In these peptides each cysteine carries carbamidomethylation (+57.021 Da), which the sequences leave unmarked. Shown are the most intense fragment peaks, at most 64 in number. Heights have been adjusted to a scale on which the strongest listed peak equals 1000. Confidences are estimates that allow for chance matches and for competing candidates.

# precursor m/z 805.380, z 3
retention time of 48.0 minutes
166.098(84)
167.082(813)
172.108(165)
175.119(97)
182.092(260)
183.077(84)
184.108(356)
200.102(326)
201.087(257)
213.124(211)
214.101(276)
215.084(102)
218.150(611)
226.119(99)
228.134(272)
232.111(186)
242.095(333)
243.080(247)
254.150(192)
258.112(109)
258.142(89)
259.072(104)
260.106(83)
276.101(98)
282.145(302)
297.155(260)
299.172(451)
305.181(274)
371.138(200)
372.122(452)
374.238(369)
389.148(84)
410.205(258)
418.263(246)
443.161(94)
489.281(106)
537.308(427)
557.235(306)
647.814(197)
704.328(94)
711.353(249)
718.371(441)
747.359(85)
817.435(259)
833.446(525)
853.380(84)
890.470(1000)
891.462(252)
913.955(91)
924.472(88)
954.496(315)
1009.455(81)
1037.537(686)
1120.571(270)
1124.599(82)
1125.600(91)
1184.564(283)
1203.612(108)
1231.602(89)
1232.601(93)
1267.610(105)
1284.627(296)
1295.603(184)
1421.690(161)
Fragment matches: y2 +AK (218.150), y3 +S (305.181), y4 +L (418.263), y7 +GQD (718.371), y8 +V (817.435), y9 +H (954.496), y11 +GI (1124.599), y12 +C (1284.627), y13 +H (1421.690), y13^2+ (711.353), b2 +QM (260.106), b3 +E (389.148), y5-18^2+ (258.142), y12-17 (1267.610), b2-18 (242.095), b2-17 (243.080), b3-18 (371.138), b3-17 (372.122), b4-17 (443.161), b10-17^2+ (557.235), a2 (232.111), y11 M+1 (1125.600)
Proposed sequence: QMEAEGVTFHCGIHVGQDLSAK [very strong, 99%]
Molecular formula: C102H160N30O34S2
Share of listed intensity explained: 34%
Cleavages seen: 11 of 21
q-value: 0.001
Measured neutral mass: 2413.118 Da
Apparently also in the isolation window: QAVQM(+15.99)FGPAQYGVAK (2+), giving b2 (200.102), b3 (299.172), y4 (374.238), y8 (833.446), y9 (890.470), y10 (1037.537)

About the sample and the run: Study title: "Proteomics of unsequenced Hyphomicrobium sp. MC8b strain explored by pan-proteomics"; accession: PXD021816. Biological source: Hyphomicrobium sp. MC8b. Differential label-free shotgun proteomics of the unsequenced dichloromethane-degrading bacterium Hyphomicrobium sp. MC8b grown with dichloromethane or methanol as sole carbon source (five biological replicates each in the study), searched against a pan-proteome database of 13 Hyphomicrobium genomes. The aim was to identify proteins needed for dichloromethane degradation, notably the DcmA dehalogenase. Conditions of this sample: strain: MC8b; material: cells; medium: mineral minimal medium; time: exponential phase; genome: PRJEB40967. Protease: trypsin. Instrument for these spectra: Q Exactive HF.